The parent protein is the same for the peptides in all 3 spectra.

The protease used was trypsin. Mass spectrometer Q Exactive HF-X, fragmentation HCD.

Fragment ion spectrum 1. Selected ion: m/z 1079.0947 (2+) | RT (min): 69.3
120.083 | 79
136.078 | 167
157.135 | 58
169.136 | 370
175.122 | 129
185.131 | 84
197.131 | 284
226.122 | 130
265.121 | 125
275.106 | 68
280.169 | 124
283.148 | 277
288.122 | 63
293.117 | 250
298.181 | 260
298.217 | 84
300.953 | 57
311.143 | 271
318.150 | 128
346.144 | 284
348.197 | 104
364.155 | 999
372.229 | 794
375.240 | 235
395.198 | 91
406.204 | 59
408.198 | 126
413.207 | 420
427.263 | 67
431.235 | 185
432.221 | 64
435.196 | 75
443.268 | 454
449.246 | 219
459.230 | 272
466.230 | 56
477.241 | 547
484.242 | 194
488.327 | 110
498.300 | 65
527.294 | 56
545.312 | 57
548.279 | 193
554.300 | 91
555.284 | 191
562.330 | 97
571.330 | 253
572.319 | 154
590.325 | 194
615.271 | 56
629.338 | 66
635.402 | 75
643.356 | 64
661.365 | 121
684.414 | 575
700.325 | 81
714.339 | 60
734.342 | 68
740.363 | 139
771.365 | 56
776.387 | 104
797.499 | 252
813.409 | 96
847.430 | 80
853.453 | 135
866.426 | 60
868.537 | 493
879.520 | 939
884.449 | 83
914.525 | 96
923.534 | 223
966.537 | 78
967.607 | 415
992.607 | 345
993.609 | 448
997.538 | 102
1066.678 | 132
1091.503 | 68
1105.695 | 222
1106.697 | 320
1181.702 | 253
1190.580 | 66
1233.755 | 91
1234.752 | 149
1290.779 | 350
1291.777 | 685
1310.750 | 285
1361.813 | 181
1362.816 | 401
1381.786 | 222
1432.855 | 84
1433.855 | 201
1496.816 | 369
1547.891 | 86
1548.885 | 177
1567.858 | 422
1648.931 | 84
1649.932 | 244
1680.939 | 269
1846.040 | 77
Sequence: EYAILADAEDVVAILQAPQK (very high, 99%)
Fragment assignments: {"372.23": "y3", "443.27": "y4", "571.33": "y5", "684.41": "y6", "797.50": "y7", "868.54": "y8", "967.61": "y9", "1066.68": "y10", "1181.70": "y11", "1310.75": "y12", "1381.79": "y13", "1496.82": "y14", "1567.86": "y15", "1680.94": "y16", "293.12": "b2", "364.16": "b3", "477.24": "b4", "590.33": "b5", "661.37": "b6", "776.39": "b7", "847.43": "b8", "1091.50": "b10", "1190.58": "b11", "554.30": "y5-NH3", "275.11": "b2-H2O", "346.14": "b3-H2O", "459.23": "b4-H2O", "572.32": "b5-H2O", "643.36": "b6-H2O", "265.12": "a2", "449.25": "a4", "562.33": "a5", "157.14": "internal AI-CO", "185.13": "internal AI", "226.12": "internal PQ", "298.22": "internal AIL", "348.20": "internal YAI", "136.08": "Y immonium"}

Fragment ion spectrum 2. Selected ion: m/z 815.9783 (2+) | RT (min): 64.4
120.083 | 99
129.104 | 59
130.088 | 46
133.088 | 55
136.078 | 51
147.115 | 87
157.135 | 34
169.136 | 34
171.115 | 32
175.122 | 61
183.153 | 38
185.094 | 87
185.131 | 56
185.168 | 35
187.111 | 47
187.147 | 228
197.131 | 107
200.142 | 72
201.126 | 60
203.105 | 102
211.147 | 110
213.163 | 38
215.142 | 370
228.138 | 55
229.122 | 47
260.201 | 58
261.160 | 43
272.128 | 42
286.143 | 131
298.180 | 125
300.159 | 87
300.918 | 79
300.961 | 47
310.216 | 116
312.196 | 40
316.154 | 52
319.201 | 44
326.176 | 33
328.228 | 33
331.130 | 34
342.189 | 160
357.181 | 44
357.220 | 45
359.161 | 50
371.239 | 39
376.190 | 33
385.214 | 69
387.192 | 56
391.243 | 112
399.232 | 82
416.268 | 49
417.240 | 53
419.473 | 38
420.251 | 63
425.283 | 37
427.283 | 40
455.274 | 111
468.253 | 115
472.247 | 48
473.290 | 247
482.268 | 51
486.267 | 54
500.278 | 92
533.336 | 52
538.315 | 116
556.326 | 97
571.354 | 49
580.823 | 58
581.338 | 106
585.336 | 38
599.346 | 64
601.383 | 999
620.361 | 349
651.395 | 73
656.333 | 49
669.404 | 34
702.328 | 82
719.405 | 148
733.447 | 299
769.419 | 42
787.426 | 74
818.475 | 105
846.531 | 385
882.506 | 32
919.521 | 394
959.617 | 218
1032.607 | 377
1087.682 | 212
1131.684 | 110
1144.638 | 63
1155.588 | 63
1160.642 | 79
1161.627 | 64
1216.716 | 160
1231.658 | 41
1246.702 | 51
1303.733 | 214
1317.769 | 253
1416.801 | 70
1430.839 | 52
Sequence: LTIGDVITVADLTTAK (very high, 99%)
Fragment assignments: {"147.12": "y1", "319.20": "y3", "420.25": "y4", "533.34": "y5", "719.41": "y7", "818.48": "y8", "919.52": "y9", "1032.61": "y10", "1131.68": "y11", "1246.70": "y12", "1303.73": "y13", "1416.80": "y14", "215.14": "b2", "328.23": "b3", "500.28": "b5", "599.35": "b6", "129.10": "y1-H2O", "130.09": "y1-NH3", "200.14": "y2-H2O", "201.13": "y2-NH3", "197.13": "b2-H2O", "310.22": "b3-H2O", "482.27": "b5-H2O", "581.34": "b6-H2O", "187.15": "a2", "571.35": "a6", "272.13": "internal GDV", "286.14": "internal IGD", "300.16": "internal ADL", "385.21": "internal IGDV", "387.19": "internal TIGD", "399.23": "internal VADL"}

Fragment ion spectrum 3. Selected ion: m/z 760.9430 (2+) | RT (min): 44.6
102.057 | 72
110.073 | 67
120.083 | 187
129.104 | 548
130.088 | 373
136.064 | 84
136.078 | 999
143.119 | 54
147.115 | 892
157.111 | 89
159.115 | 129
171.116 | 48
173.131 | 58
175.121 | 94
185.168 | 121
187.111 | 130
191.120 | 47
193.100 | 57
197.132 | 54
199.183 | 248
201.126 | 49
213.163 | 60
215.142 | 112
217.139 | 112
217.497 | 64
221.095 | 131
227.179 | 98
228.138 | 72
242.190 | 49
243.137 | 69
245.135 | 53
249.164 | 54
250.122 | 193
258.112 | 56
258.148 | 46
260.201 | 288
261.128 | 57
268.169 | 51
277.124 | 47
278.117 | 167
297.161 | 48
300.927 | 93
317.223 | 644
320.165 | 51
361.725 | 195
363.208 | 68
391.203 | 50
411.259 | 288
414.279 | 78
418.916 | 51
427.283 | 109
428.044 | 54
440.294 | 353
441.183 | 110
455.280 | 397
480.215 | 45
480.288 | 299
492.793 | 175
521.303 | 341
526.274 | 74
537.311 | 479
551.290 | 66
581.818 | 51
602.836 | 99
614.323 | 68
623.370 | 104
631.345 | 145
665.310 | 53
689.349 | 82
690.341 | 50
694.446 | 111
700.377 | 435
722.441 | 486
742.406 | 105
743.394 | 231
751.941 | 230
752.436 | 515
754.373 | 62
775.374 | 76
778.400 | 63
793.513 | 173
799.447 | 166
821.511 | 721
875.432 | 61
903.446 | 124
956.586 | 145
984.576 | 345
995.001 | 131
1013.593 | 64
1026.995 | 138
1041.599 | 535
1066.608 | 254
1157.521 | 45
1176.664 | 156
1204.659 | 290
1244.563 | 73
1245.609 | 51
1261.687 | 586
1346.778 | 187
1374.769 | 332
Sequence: RAGAVPAVVYGYGIK (very high, 99%)
Fragment assignments: {"147.12": "y1", "260.20": "y2", "317.22": "y3", "480.29": "y4", "537.31": "y5", "700.38": "y6", "799.45": "y7", "1066.61": "y10", "455.28": "b5", "623.37": "b7", "722.44": "b8", "361.73": "b8++", "821.51": "b9", "411.26": "b9++", "984.58": "b10", "492.79": "b10++", "1041.60": "b11", "521.30": "b11++", "1204.66": "b12", "602.84": "b12++", "1261.69": "b13", "631.35": "b13++", "1374.77": "b14", "129.10": "y1-H2O", "130.09": "y1-NH3", "242.19": "y2-H2O", "427.28": "a5", "694.45": "a8", "793.51": "a9", "956.59": "a10", "1176.66": "a12", "1346.78": "a14", "751.94": "precursor-H2O++", "752.44": "precursor-NH3++", "143.12": "internal AV-CO", "171.12": "internal AV", "193.10": "internal YG-CO", "197.13": "internal VP", "221.10": "internal YG", "228.14": "internal GAV", "268.17": "internal AVP", "278.12": "internal GYG", "320.17": "internal VYG", "391.20": "internal GYGI", "441.18": "internal YGYG", "136.08": "Y immonium"}

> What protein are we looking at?
Large ribosomal subunit protein bL25 (ctc, A0A1D2L6R4, Brochothrix thermosphacta).

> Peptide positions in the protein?
RAGAVPAVVYGYGIK (23-37), LTIGDVITVADLTTAK (146-161), EYAILADAEDVVAILQAPQK (162-181).

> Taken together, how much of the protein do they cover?
25% coverage, from 51 of 205 residues.